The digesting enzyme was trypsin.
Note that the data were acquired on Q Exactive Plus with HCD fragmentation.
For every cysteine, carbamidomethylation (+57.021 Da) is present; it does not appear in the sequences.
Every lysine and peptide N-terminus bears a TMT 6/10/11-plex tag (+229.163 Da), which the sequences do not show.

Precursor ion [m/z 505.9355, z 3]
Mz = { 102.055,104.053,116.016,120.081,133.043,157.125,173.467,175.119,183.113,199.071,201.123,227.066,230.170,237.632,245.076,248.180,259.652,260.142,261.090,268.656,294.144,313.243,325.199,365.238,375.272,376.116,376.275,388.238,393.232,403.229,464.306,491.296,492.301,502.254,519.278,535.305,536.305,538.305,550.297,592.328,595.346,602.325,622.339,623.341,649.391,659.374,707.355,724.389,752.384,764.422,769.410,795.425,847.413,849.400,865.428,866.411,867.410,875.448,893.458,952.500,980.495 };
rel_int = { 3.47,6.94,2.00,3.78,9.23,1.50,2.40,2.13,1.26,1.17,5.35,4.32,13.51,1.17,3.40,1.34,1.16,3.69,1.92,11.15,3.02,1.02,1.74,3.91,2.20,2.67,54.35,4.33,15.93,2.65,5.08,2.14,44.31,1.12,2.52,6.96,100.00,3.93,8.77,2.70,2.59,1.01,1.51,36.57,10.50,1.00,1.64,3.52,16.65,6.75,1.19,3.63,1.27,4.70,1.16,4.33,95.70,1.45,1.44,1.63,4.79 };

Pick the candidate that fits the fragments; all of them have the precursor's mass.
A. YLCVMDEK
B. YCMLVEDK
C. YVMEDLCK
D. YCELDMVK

C, which is YVMEDLCK.

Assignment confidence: 99%
Labelled peaks: 376.275 = y1, 536.305 = y2, 268.656 = y2++, 649.391 = y3, 325.199 = y3++, 764.422 = y4, 893.458 = y5, 393.232 = b1, 492.301 = b2, 623.341 = b3, 752.384 = b4, 867.410 = b5, 980.495 = b6, 519.278 = y2-NH3, 260.142 = y2-NH3++, 875.448 = y5-H2O, 849.400 = b5-H2O, 365.238 = a1, 464.306 = a2, 595.346 = a3, 724.389 = a4, 952.500 = a6, 227.066 = int(ED-H2O), 245.076 = int(ED), 261.090 = int(ME), 376.116 = int(MED), 102.055 = immonium E, 104.053 = immonium M, 133.043 = immonium C(cam), 230.170 = cleaved tag